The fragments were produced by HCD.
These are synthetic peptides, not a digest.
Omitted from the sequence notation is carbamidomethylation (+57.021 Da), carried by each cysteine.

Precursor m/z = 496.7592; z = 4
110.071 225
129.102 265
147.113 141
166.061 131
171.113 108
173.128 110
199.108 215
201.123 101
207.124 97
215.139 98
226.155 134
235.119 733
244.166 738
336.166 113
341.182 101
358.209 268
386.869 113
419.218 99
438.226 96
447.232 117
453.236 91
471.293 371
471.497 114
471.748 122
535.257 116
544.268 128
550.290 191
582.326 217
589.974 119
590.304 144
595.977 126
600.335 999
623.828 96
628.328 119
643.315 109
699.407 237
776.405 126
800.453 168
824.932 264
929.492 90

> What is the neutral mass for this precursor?
The expression (m/z − 1.00728) × 4 evaluates to 1983.008 Da.

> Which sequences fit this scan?
TPHPHEEKVETVEINPK, secure, 99%

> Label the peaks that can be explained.
  110.07 H immonium
  129.10 y(1)-H2O
  147.11 y(1)
  171.11 a(2)
  173.13 int. TV-CO
  199.11 b(2)
  201.12 int. TV
  207.12 int. PH-CO
  226.16 y(2)-H2O
  235.12 int. PH
  244.17 y(2)
  336.17 b(3)
  341.18 y(3)-NH3
  358.21 y(3)
  447.23 y(15)++++
  471.29 y(4)
  471.50 y(16)++++
  471.75 y(16)++++ M+1
  550.29 y(14)+++
  582.33 y(5)-H2O
  595.98 y(15)+++
  600.34 y(5)
  628.33 y(16)+++
  643.32 b(11)++
  699.41 y(6)
  776.41 y(13)++
  800.45 y(7)
  824.93 y(14)++
  929.49 y(8)